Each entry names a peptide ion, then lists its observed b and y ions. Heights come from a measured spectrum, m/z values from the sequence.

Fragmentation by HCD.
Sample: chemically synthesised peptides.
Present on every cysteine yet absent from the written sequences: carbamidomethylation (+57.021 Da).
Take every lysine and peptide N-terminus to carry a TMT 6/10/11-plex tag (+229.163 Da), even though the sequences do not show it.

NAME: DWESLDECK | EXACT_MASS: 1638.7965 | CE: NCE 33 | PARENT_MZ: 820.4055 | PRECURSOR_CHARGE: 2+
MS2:
(345.197 100.0) "b1"
(665.349 67.0) "y3"
(975.462 45.0) "b6"
(660.319 44.0) "b3"
(536.306 38.0) "y2"
(376.276 32.0) "y1"
(780.376 27.0) "y4"
(980.492 27.0) "y6"
(531.276 24.0) "b2"
(747.351 22.0) "b4"
(1295.614 16.0) "y8"
(860.435 11.0) "b5"
(1104.505 11.0) "b7"
(893.460 10.0) "y5"
(1109.535 10.0) "y7"
(1264.535 4.0) "b8"
$$$$

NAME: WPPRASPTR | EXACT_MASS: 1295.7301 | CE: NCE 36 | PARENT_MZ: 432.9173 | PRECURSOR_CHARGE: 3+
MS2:
(175.119 100.0) "y1"
(416.250 71.0) "b1"
(441.251 59.0) "y8(2+)"
(462.766 40.0) "b6(2+)"
(531.289 38.0) "y5"
(373.219 16.0) "y3"
(460.251 15.0) "y4"
(561.817 14.0) "b8(2+)"
(383.732 13.0) "b4(2+)"
(419.250 8.0) "b5(2+)"
(187.113 6.0) "y3(2+)"
(276.167 4.0) "y2"
(392.725 4.0) "y7(2+)"
(881.495 3.0) "y8"
(784.442 2.0) "y7"
$$$$

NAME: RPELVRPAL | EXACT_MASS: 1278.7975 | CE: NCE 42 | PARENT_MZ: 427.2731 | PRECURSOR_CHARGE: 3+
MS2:
(306.687 100.0) "b3(2+)"
(555.361 64.0) "y5"
(363.229 59.0) "b4(2+)"
(412.763 48.0) "b5(2+)"
(300.192 31.0) "y3"
(668.445 31.0) "y6"
(132.102 25.0) "y1"
(894.541 23.0) "y8"
(456.293 22.0) "y4"
(193.639 21.0) "b1(2+)"
(797.488 21.0) "y7"
(612.367 17.0) "b3"
(386.271 16.0) "b1"
(824.519 14.0) "b5"
(725.451 9.0) "b4"
(203.139 7.0) "y2"
$$$$

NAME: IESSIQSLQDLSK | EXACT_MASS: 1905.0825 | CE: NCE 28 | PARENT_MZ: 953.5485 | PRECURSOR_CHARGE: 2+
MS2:
(576.392 100.0) "y3"
(1330.705 68.0) "b10"
(472.297 45.0) "b2"
(887.504 42.0) "b6"
(759.445 41.0) "b5"
(463.308 37.0) "y2"
(1019.593 37.0) "y7"
(343.254 34.0) "b1"
(819.477 31.0) "y5"
(1147.652 29.0) "y8"
(1434.800 28.0) "y11"
(376.276 26.0) "y1"
(1563.843 26.0) "y12"
(691.419 24.0) "y4"
(932.561 24.0) "y6"
(646.361 22.0) "b4"
(1215.678 22.0) "b9"
(1087.620 18.0) "b8"
(974.536 17.0) "b7"
(1260.736 15.0) "y9"
(1347.768 15.0) "y10"
(1443.789 15.0) "b11"
(559.329 14.0) "b3"
(1530.821 11.0) "b12"
$$$$

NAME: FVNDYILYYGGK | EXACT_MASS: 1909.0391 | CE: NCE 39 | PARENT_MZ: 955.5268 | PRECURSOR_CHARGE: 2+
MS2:
(705.377 100.0) "b4"
(377.239 58.0) "b1"
(868.440 54.0) "b5"
(490.319 42.0) "y3"
(653.382 39.0) "y4"
(816.445 36.0) "y5"
(981.524 32.0) "b6"
(929.529 26.0) "y6"
(476.307 25.0) "b2"
(1094.608 25.0) "b7"
(376.276 23.0) "y1"
(433.297 18.0) "y2"
(590.350 14.0) "b3"
(1205.677 11.0) "y8"
(1042.613 9.0) "y7"
(1257.672 8.0) "b8"
(1434.747 4.0) "y10"
(1320.704 3.0) "y9"
(1420.735 2.0) "b9"
(1534.778 1.0) "b11"
$$$$

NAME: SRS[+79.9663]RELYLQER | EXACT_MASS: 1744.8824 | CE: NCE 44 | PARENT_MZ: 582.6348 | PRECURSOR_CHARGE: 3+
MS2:
(175.119 100.0) "y1"
(708.367 29.0) "y5"
(545.304 25.0) "y4"
(821.452 21.0) "y6"
(237.155 16.0) "b2(2+)"
(950.494 15.0) "y7"
(432.220 14.0) "y3"
(473.303 11.0) "b2"
(317.202 10.0) "b1"
(304.162 9.0) "y2"
(553.801 7.0) "y8(2+)"
(601.300 7.0) "b7(2+)"
$$$$

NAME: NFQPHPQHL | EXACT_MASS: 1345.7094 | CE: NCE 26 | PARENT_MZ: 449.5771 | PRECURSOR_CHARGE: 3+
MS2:
(539.785 100.0) "b7(2+)"
(494.272 81.0) "y4"
(608.315 73.0) "b8(2+)"
(619.340 72.0) "b3"
(427.230 45.0) "b5(2+)"
(269.161 41.0) "y2"
(491.282 29.0) "b2"
(364.696 23.0) "y6(2+)"
(132.102 20.0) "y1"
(728.384 20.0) "y6"
(344.213 17.0) "b1"
(397.219 11.0) "y3"
(853.452 11.0) "b5"
(631.331 5.0) "y5"
(247.640 4.0) "y4(2+)"
(475.756 4.0) "b6(2+)"
(316.169 3.0) "y5(2+)"
(716.393 3.0) "b4"
$$$$

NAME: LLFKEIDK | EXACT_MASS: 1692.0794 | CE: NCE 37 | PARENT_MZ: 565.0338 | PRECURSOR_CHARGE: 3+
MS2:
(376.276 100.0) "y1"
(675.924 77.0) "y7(2+)"
(343.254 67.0) "b1"
(659.413 65.0) "b7(2+)"
(545.357 47.0) "b5(2+)"
(619.381 47.0) "y6(2+)"
(456.338 32.0) "b2"
(733.429 30.0) "y4"
(604.387 29.0) "y3"
(491.303 25.0) "y2"
(603.407 19.0) "b3"
(480.836 18.0) "b4(2+)"
(601.899 17.0) "b6(2+)"
(1090.687 5.0) "y5"
$$$$

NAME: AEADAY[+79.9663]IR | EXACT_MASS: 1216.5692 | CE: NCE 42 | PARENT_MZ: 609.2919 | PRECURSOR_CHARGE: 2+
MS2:
(616.314 100.0) "b4"
(602.270 92.0) "y4"
(175.119 87.0) "y1"
(687.351 74.0) "b5"
(430.250 31.0) "b2"
(930.381 29.0) "b6"
(301.207 25.0) "b1"
(788.334 20.0) "y6"
(501.287 17.0) "b3"
(288.203 11.0) "y2"
(717.297 9.0) "y5"
(917.376 7.0) "y7"
(531.233 6.0) "y3"
(459.192 2.0) "y7(2+)"
$$$$

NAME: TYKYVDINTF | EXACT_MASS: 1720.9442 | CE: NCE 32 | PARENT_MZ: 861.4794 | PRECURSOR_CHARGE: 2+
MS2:
(614.853 100.0) "b6(2+)"
(728.416 37.0) "b8(2+)"
(671.395 14.0) "b7(2+)"
(1228.698 14.0) "b6"
(557.339 12.0) "b5(2+)"
(778.940 12.0) "b9(2+)"
(331.218 4.0) "b1"
(851.539 4.0) "b3"
(1014.602 4.0) "b4"
(267.134 3.0) "y2"
(494.281 3.0) "b2"
(1113.671 3.0) "b5"
(1341.782 3.0) "b7"
(166.086 2.0) "y1"
(1391.741 2.0) "y9"
(1455.825 2.0) "b8"
$$$$

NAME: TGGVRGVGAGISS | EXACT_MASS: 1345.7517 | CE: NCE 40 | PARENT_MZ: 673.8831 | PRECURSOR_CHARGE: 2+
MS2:
(521.304 100.0) "b10(2+)"
(193.082 77.0) "y2"
(544.329 42.0) "b4"
(621.362 39.0) "b12(2+)"
(577.846 36.0) "b11(2+)"
(1016.548 36.0) "y12"
(331.218 35.0) "b1"
(1041.600 35.0) "b10"
(445.261 25.0) "b3"
(106.050 23.0) "y1"
(492.793 21.0) "b9(2+)"
(379.230 18.0) "b6(2+)"
(388.239 14.0) "b2"
(428.764 14.0) "b7(2+)"
(457.274 13.0) "b8(2+)"
(984.579 10.0) "b9"
(700.430 8.0) "b5"
(959.527 7.0) "y11"
$$$$